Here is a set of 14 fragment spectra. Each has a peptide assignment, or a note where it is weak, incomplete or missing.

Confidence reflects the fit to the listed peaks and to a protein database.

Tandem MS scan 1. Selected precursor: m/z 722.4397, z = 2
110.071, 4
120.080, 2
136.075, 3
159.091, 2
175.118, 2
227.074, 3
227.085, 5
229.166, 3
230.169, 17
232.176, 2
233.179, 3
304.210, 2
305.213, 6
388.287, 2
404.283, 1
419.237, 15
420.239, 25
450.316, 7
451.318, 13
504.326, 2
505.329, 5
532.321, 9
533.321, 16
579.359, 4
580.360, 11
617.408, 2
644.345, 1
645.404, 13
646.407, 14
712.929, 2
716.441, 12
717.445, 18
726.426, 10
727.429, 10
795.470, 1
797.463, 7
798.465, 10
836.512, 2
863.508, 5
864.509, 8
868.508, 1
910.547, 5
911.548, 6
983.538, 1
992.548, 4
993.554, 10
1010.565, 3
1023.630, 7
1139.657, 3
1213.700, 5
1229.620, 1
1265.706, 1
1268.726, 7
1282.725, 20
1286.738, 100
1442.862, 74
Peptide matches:
* [TMTpro]-DILAFEK[TMTpro] (confidence 90%)
Molecular formula: C55[13C]14H112N10[15N]4O18 | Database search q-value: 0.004 | Residues the ladder does not order: none
Peak annotations: {"451.32": "y1", "580.36": "y2", "727.43": "y3", "798.47": "y4", "911.55": "y5", "420.24": "b1", "533.32": "b2", "646.41": "b3", "717.45": "b4", "864.51": "b5", "993.55": "b6", "505.33": "a2", "836.51": "a5", "120.08": "immonium F", "305.21": "cleaved tag"}

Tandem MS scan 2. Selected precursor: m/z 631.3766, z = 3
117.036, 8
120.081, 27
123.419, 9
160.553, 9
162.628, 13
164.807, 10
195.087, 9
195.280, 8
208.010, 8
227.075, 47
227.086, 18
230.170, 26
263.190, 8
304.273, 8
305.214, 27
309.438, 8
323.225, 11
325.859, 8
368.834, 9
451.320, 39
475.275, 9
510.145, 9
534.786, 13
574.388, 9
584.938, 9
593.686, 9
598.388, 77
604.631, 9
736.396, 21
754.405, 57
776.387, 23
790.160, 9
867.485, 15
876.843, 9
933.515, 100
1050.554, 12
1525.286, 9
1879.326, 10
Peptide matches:
* [TMTpro]-FNSTINSLIFK[TMTpro] (confidence 90%)
Molecular formula: C76[13C]14H144N16[15N]4O23 | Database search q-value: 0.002 | Residues the ladder does not order: F1-T4, N6-I9
Peak annotations: {"451.32": "y1", "598.39": "y2", "754.41": "b4", "867.49": "b5", "736.40": "b4-H2O", "1050.55": "b7-H2O", "120.08": "immonium F", "305.21": "cleaved tag"}

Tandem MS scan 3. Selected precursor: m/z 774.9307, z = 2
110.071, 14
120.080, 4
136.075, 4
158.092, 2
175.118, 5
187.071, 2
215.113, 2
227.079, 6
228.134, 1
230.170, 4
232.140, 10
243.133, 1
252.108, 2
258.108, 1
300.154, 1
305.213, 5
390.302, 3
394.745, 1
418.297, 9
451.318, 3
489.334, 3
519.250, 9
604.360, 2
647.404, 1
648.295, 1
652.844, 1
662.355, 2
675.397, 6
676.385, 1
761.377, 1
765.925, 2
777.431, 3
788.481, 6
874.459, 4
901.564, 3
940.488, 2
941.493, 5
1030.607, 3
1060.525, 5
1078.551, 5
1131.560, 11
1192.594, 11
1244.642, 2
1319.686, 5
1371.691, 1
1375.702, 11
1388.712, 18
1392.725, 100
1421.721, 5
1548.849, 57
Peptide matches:
* [TMTpro]-LAGELLEASEGR (confidence 99%)
Molecular formula: C60[13C]7H114N16[15N]2O23 | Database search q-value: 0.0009 | Residues the ladder does not order: G3-E4, A8-E10
Peak annotations: {"175.12": "y1", "232.14": "y2", "519.25": "y5", "648.30": "y6", "761.38": "y7", "874.46": "y8", "1060.53": "y10", "1131.56": "y11", "418.30": "b1", "489.33": "b2", "675.40": "b4", "788.48": "b5", "901.56": "b6", "1030.61": "b7", "158.09": "y1-NH3", "215.11": "y2-NH3", "390.30": "a1", "647.40": "a4", "765.93": "prec-H2O 2+", "1548.85": "prec", "258.11": "AGE internal", "300.15": "GEL internal", "305.21": "cleaved tag"}

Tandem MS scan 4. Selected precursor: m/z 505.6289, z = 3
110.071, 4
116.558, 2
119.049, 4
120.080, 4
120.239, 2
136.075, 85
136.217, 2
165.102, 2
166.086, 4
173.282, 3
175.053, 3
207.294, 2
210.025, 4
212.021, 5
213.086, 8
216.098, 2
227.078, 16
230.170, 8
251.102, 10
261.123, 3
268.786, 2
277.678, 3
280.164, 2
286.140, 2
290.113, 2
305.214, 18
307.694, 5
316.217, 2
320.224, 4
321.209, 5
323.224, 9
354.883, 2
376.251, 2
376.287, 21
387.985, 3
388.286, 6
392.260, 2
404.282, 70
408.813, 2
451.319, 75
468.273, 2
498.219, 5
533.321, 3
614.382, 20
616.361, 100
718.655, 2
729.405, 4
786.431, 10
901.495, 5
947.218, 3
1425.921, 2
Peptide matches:
* [TMTpro]-VPDIGDYK[TMTpro] (confidence 99%)
Molecular formula: C57[13C]14H113N11[15N]4O20 | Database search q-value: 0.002 | Residues the ladder does not order: P2-D3
Peak annotations: {"451.32": "y1", "614.38": "y2", "307.69": "y2 2+", "729.41": "y3", "786.43": "y4", "404.28": "b1", "616.36": "b3", "901.50": "b6", "376.29": "a1", "213.09": "PD internal", "286.14": "DIG internal", "498.22": "PDIGD internal", "136.08": "immonium Y", "305.21": "cleaved tag"}

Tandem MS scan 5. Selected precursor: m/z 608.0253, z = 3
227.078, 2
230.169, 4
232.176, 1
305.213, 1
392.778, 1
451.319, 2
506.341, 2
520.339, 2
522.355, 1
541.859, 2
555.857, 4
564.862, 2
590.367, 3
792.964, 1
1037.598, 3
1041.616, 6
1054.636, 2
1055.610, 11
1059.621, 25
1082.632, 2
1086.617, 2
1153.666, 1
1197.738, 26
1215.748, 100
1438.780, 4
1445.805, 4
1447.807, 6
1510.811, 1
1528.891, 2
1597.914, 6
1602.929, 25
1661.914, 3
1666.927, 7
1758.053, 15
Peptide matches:
* [TMTpro]-SK[TMTpro]EEAM[Oxidation]AK[TMTpro] (confidence 90%)
Molecular formula: C60[13C]21H139N13[15N]6O24S | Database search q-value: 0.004 | Residues the ladder does not order: S1-E4
Peak annotations: {"451.32": "y1", "522.36": "y2", "1082.63": "b4", "1153.67": "b5", "1054.64": "a4", "305.21": "cleaved tag"}

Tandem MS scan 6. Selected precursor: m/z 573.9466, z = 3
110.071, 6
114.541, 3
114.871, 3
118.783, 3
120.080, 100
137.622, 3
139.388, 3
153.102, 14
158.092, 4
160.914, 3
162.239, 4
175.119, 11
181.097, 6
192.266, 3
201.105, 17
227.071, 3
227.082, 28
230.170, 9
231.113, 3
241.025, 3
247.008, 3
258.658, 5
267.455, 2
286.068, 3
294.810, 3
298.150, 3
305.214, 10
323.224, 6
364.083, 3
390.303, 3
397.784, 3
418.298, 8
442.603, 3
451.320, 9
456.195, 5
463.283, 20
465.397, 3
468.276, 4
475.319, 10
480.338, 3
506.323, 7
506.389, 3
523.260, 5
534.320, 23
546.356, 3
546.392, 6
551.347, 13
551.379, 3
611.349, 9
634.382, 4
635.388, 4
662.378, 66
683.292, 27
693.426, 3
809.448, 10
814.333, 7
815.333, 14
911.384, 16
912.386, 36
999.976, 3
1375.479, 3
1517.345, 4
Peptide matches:
* [TMTpro]-GTAQFPMC[Carbamidomethyl]GFSGR (confidence 99%)
Molecular formula: C68[13C]7H115N19[15N]2O21S2 | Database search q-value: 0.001 | Residues the ladder does not order: G1-T2, G9-G12
Peak annotations: {"175.12": "y1", "523.26": "y5", "683.29": "y6", "814.33": "y7", "911.38": "y8", "456.20": "y8 2+", "463.28": "b2", "534.32": "b3", "662.38": "b4", "809.45": "b5", "158.09": "y1-NH3", "506.32": "a3", "634.38": "a4", "120.08": "immonium F", "305.21": "cleaved tag"}

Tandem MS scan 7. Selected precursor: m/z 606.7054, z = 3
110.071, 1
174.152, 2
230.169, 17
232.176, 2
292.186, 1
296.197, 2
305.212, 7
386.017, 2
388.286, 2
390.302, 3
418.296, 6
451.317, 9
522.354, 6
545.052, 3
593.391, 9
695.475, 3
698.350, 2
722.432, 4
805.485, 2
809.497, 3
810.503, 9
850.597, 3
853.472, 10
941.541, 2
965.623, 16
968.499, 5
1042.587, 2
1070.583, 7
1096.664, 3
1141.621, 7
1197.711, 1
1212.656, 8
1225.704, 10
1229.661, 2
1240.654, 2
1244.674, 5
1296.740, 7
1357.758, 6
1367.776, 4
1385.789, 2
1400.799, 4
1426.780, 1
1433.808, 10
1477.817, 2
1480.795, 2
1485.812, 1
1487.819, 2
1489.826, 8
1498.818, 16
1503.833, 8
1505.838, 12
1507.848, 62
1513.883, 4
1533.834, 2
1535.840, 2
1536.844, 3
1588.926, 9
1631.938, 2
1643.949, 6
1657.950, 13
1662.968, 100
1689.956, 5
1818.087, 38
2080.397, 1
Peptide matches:
* [TMTpro]-LK[TMTpro]DMEAAK[TMTpro] (confidence 99%)
Molecular formula: C62[13C]21H143N13[15N]6O22S | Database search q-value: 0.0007 | Residues the ladder does not order: none
Peak annotations: {"451.32": "y1", "522.35": "y2", "593.39": "y3", "722.43": "y4", "853.47": "y5", "968.50": "y6", "1400.80": "y7", "418.30": "b1", "850.60": "b2", "965.62": "b3", "1096.66": "b4", "1225.70": "b5", "1296.74": "b6", "1367.78": "b7", "390.30": "a1", "1197.71": "a5", "1818.09": "prec", "305.21": "cleaved tag"}

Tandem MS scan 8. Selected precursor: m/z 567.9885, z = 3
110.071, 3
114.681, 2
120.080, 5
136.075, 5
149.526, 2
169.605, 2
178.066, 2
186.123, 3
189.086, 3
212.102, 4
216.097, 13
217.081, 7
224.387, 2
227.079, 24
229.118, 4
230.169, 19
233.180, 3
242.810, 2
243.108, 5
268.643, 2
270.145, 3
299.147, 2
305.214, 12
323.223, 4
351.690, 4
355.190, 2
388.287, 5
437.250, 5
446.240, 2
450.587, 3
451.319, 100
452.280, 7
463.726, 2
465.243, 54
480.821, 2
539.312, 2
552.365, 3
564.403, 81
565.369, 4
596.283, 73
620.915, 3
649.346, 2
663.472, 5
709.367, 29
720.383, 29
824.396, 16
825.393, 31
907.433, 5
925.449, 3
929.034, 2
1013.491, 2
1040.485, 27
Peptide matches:
* [TMTpro]-C[Carbamidomethyl]MLDTNVLK[TMTpro] (confidence 99%)
Molecular formula: C61[13C]14H130N14[15N]4O21S2 | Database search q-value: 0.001 | Residues the ladder does not order: none
Peak annotations: {"451.32": "y1", "564.40": "y2", "663.47": "y3", "465.24": "b1", "596.28": "b2", "709.37": "b3", "824.40": "b4", "925.45": "b5", "907.43": "b5-H2O", "437.25": "a1", "189.09": "DT-CO internal", "216.10": "TN internal", "217.08": "DT internal", "229.12": "LD internal", "305.21": "cleaved tag"}

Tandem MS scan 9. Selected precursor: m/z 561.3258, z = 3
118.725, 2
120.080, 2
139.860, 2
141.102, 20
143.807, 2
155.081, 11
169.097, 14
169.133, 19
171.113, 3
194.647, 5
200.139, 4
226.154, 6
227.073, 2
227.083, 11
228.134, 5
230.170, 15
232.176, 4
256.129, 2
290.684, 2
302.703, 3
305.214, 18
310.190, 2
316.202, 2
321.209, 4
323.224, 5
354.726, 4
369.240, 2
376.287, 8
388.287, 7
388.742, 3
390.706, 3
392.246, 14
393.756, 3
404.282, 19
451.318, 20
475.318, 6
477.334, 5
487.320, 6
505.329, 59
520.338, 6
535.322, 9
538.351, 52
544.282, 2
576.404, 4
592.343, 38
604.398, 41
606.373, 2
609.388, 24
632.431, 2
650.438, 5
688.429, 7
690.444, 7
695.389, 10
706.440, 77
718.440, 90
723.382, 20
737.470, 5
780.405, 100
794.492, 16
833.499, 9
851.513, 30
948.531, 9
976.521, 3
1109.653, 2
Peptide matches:
* [TMTpro]-VMGMGPVPASK[TMTpro] (confidence 99%)
Molecular formula: C62[13C]14H130N14[15N]4O19S2 | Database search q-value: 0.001 | Residues the ladder does not order: P6-V7
Peak annotations: {"451.32": "y1", "538.35": "y2", "609.39": "y3", "706.44": "y4", "404.28": "b1", "535.32": "b2", "592.34": "b3", "723.38": "b4", "780.41": "b5", "976.52": "b7", "520.34": "y2-H2O", "688.43": "y4-H2O", "376.29": "a1", "695.39": "a4", "948.53": "a7", "141.10": "PA-CO internal", "155.08": "GP internal", "169.10": "PA internal", "256.13": "PAS internal", "305.21": "cleaved tag"}

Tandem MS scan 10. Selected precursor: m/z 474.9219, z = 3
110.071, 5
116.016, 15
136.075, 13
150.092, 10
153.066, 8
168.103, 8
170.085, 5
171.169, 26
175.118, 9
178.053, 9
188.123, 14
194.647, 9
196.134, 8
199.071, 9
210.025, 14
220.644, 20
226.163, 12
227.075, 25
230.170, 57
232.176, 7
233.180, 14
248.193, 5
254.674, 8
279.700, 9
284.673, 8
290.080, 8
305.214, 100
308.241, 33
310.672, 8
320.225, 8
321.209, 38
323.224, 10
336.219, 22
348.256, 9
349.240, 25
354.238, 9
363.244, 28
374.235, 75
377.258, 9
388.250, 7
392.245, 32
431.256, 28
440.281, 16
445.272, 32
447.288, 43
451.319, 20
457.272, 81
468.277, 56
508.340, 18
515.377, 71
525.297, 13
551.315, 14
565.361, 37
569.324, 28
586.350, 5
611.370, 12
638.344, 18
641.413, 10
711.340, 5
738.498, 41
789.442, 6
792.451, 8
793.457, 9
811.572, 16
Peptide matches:
* [TMTpro]-YTC[Carbamidomethyl]EGGK[TMTpro] (confidence 55%)
Peak annotations: {"451.32": "y1", "226.16": "y1 2+", "508.34": "y2", "254.67": "y2 2+", "565.36": "y3", "468.28": "b1", "569.32": "b2", "551.32": "b2-H2O", "711.34": "b3-H2O", "440.28": "a1", "136.08": "immonium Y", "305.21": "cleaved tag"}

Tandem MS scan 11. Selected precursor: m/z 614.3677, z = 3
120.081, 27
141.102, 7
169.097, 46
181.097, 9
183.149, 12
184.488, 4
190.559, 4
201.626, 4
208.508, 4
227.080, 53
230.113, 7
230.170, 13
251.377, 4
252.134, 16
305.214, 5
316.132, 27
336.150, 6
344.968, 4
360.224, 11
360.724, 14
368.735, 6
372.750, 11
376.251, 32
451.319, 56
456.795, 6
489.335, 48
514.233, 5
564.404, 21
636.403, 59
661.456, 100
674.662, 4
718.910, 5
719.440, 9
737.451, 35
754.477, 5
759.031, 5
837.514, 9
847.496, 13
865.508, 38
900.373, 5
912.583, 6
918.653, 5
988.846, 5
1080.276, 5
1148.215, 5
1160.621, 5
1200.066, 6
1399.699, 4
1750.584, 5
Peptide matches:
* [TMTpro]-ALFTQPAM[Oxidation]PIK[TMTpro] (confidence 99%)
Molecular formula: C73[13C]14H143N15[15N]4O21S | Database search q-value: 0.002 | Residues the ladder does not order: P6-M8
Peak annotations: {"451.32": "y1", "564.40": "y2", "661.46": "y3", "376.25": "b1", "489.34": "b2", "636.40": "b3", "737.45": "b4", "865.51": "b5", "912.58": "y6-CH4SO", "719.44": "b4-H2O", "847.50": "b5-H2O", "837.51": "a5", "141.10": "PA-CO internal", "169.10": "PA internal", "230.11": "TQ internal", "316.13": "PAM[Oxidation] internal", "120.08": "immonium F", "305.21": "cleaved tag"}

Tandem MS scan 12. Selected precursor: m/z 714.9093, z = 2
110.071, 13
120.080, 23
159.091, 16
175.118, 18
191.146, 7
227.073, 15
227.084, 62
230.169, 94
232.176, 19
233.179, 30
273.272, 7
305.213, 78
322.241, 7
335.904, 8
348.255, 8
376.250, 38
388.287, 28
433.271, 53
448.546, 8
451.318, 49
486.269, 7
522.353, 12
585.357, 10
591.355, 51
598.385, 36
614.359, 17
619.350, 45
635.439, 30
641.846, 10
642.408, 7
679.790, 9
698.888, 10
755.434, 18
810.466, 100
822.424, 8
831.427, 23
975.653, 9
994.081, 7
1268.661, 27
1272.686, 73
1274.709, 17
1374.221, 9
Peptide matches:
* [TMTpro]-AGWPDFK[TMTpro] (confidence 65%)
Peak annotations: {"451.32": "y1", "598.39": "y2", "810.47": "y4", "376.25": "b1", "433.27": "b2", "619.35": "b3", "831.43": "b5", "348.26": "a1", "591.36": "a3", "120.08": "immonium F", "159.09": "immonium W", "305.21": "cleaved tag"}

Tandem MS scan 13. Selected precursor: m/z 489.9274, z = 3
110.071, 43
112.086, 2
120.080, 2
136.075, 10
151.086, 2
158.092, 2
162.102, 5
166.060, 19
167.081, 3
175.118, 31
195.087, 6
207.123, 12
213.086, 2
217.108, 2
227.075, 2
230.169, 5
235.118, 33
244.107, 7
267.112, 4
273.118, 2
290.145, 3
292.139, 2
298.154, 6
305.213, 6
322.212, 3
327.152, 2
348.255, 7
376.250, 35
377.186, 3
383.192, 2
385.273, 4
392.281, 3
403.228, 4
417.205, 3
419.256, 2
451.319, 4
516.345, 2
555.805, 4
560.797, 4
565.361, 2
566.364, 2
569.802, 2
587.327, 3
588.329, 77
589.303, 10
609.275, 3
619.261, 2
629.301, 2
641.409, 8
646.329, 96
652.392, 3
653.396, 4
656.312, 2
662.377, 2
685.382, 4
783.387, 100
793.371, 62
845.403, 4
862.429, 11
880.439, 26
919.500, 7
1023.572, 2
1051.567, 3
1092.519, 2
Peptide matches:
* [TMTpro]-APDPHGWLDR (confidence 99%)
Molecular formula: C60[13C]7H99N17[15N]2O18 | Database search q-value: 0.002 | Residues the ladder does not order: P2-D3
Peak annotations: {"175.12": "y1", "290.15": "y2", "403.23": "y3", "589.30": "y4", "646.33": "y5", "783.39": "y6", "880.44": "y7", "1092.52": "y9", "376.25": "b1", "588.33": "b3", "685.38": "b4", "158.09": "y1-NH3", "273.12": "y2-NH3", "629.30": "y5-NH3", "383.19": "y6-H2O 2+", "862.43": "y7-H2O", "348.26": "a1", "195.09": "HG internal", "207.12": "PH-CO internal", "213.09": "PD internal", "235.12": "PH internal", "244.11": "GW internal", "292.14": "PHG internal", "110.07": "immonium H", "112.09": "immonium R-NH3", "305.21": "cleaved tag"}

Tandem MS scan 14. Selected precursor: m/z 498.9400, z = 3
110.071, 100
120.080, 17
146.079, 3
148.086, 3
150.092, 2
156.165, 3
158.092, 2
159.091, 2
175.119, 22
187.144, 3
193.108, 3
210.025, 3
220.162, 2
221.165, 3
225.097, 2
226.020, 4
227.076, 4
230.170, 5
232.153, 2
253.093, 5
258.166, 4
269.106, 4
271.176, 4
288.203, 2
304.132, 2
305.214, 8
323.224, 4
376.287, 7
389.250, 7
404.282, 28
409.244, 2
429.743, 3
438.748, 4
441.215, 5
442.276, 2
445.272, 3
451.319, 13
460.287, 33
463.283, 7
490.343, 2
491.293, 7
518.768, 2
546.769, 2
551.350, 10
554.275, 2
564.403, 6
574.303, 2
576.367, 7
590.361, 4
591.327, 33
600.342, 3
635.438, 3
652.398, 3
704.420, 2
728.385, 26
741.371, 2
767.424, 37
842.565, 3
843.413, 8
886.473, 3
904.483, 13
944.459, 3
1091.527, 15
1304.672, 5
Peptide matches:
* [TMTpro]-VFTDHMATIR (confidence 99%)
Molecular formula: C60[13C]7H108N16[15N]2O18S | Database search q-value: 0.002 | Residues the ladder does not order: none
Peak annotations: {"175.12": "y1", "288.20": "y2", "389.25": "y3", "460.29": "y4", "591.33": "y5", "728.39": "y6", "843.41": "y7", "944.46": "y8", "1091.53": "y9", "404.28": "b1", "551.35": "b2", "652.40": "b3", "767.42": "b4", "904.48": "b5", "158.09": "y1-NH3", "271.18": "y2-NH3", "442.28": "y4-H2O", "574.30": "y5-NH3", "886.47": "b5-H2O", "376.29": "a1", "225.10": "DH-CO internal", "253.09": "DH internal", "269.11": "HM internal", "304.13": "MAT internal", "110.07": "immonium H", "120.08": "immonium F", "305.21": "cleaved tag"}

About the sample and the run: Proteins were subjected to digestion with trypsin. Data were collected on Orbitrap Exploris 480. Note that fragments of known charge are reported as if singly charged.